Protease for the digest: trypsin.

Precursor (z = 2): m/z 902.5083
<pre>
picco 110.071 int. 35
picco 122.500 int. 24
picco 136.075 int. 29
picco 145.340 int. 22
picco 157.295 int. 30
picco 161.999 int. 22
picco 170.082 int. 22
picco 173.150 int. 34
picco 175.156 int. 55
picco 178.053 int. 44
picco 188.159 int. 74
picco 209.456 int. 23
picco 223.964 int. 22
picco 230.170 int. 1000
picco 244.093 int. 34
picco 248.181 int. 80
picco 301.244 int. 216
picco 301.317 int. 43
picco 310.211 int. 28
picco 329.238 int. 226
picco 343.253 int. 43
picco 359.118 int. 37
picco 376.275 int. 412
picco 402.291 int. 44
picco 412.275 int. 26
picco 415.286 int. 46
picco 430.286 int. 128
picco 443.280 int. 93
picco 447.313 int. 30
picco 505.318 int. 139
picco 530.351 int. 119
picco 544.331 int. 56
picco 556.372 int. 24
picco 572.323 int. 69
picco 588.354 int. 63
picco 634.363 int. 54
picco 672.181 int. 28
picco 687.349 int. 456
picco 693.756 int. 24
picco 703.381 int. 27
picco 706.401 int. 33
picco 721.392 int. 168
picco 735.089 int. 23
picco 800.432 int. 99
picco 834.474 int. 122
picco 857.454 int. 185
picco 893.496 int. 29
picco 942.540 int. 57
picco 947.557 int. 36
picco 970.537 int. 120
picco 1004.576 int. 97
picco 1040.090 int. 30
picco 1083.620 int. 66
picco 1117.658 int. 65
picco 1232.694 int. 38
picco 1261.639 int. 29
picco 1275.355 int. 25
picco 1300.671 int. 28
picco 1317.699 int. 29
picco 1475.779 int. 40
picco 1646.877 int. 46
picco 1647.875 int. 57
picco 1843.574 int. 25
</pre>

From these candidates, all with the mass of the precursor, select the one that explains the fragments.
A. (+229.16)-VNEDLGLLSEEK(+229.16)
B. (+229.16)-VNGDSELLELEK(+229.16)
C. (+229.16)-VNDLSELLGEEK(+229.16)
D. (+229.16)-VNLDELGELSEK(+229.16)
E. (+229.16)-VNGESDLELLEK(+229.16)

Result: A, (+229.16)-VNEDLGLLSEEK(+229.16). The b and y ion matches total 18 for A, 5 for B, 6 for C, 10 for D and 5 for E.

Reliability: 0.99
Explained peaks: intact tag at 230.17, internal-NE at 244.09, a1 at 301.24, b1 at 329.24, internal-NED at 359.12, y1 at 376.28, a2 at 415.29, b2 at 443.28, y2 at 505.32, a3 at 544.33, b3 at 572.32, y3 at 634.36, b4 at 687.35, y4-H2O at 703.38, y4 at 721.39, b5 at 800.43, y5 at 834.47, b6 at 857.45, precursor-H2O^2+ at 893.50, a7 at 942.54, y6 at 947.56, b7 at 970.54, y7 at 1004.58, b8 at 1083.62, y8 at 1117.66, y9 at 1232.69, y11 at 1475.78